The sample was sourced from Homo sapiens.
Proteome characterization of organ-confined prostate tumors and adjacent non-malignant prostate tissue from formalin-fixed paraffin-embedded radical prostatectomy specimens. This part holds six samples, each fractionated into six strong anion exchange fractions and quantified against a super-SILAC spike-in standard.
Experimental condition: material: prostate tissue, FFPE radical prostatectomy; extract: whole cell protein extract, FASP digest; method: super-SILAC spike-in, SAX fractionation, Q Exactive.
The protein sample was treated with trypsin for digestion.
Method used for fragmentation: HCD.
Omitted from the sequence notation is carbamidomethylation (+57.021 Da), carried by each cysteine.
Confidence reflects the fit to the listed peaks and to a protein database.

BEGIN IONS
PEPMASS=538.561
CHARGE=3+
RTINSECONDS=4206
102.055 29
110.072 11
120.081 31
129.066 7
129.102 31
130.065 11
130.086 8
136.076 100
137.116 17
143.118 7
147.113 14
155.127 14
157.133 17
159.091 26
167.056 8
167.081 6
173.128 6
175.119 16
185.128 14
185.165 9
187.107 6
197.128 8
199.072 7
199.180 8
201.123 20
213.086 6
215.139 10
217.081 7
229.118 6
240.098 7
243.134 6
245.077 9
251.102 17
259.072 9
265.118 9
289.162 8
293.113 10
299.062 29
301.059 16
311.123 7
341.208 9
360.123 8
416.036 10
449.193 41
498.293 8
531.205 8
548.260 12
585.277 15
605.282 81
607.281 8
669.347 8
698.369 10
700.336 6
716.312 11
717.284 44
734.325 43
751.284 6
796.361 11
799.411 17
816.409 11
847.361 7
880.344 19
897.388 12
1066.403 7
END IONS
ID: KN[Deamidated]DDGWYEGVCNR (almost certain, 99%)
Theoretical neutral mass: 1612.6576 Da; Bonds covered: 8 of 12; Species: Homo sapiens
Explained peaks: y1 (175.119), y2 (289.162), y3 (449.193), y4 (548.260), y5 (605.282), y6 (734.325), y7 (897.388), b5 (531.205), b6 (717.284), b7 (880.344), b9 (1066.403), y6-H2O (716.312), int(YE-CO) (265.118), int(YE) (293.113), immonium E (102.055), immonium Y (136.076), immonium W (159.091)